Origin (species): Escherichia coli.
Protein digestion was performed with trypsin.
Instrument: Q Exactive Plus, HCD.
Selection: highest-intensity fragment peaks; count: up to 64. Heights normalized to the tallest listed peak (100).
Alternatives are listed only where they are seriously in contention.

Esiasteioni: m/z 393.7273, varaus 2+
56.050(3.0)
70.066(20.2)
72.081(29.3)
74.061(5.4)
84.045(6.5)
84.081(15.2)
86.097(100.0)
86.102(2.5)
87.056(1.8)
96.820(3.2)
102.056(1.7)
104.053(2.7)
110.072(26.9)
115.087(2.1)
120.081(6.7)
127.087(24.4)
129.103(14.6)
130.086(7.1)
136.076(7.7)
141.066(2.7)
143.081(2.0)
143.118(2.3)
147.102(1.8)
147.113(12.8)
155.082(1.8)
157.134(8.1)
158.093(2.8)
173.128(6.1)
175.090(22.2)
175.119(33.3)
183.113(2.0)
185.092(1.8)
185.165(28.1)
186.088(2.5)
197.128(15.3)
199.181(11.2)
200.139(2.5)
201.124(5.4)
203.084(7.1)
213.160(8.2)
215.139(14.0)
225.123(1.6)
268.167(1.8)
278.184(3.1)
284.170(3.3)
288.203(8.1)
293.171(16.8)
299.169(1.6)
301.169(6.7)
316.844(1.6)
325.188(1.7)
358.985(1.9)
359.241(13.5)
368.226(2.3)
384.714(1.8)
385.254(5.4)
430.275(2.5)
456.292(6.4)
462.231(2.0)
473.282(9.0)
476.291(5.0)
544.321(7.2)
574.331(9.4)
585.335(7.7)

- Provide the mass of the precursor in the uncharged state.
  The value is 785.440 Da, the product of (m/z − 1.00728) and 2.

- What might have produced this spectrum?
  ELANAIR
How sure: confident

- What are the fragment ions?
  * 86.097 = L/I immonium
* 175.119 = y1
* 215.139 = a2
* 359.241 = y3
* 473.282 = y4
* 288.203 = y2
* 544.321 = y5
* 84.045 = E-18 immonium
* 158.093 = y1-17
* 87.056 = N immonium
* 102.056 = a1
* 299.169 = int LAN
* 225.123 = b2-18

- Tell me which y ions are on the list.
  y1, y2, y3, y4 and y5.